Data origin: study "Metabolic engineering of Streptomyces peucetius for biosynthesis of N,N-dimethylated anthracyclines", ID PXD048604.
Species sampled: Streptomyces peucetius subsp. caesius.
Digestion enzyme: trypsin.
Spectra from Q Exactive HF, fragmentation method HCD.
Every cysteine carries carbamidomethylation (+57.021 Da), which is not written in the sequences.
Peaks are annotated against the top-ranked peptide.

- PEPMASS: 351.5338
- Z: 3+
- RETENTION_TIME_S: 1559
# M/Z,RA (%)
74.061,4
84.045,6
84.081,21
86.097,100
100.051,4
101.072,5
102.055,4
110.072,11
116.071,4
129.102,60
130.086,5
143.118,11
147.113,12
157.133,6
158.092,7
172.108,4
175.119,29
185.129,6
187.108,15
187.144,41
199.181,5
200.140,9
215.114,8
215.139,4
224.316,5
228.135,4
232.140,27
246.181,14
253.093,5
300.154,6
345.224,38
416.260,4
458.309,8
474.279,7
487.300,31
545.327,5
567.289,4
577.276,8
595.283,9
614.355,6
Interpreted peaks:
y1	175.119
y2	232.140
y3	345.224
y4	458.309
b6	595.283
y1-NH3	158.092
y2-NH3	215.114
b6-H2O	577.276
a6	567.289
int. AL-CO	157.133
int. AL	185.129
int. DH	253.093
immonium T	74.061
immonium L/I	86.097
immonium H	110.072
Peptide candidates:
- IDHGTALIGR (fairly high)
PTMs: none
Intensity explained: 48%
Cleavages seen: 4 of 9
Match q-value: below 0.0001
Source protein: histidine kinase (OGH68_12040, A0ABY6I571)
Precursor neutral mass: 1051.580 Da
Order taken from the database: I1-A6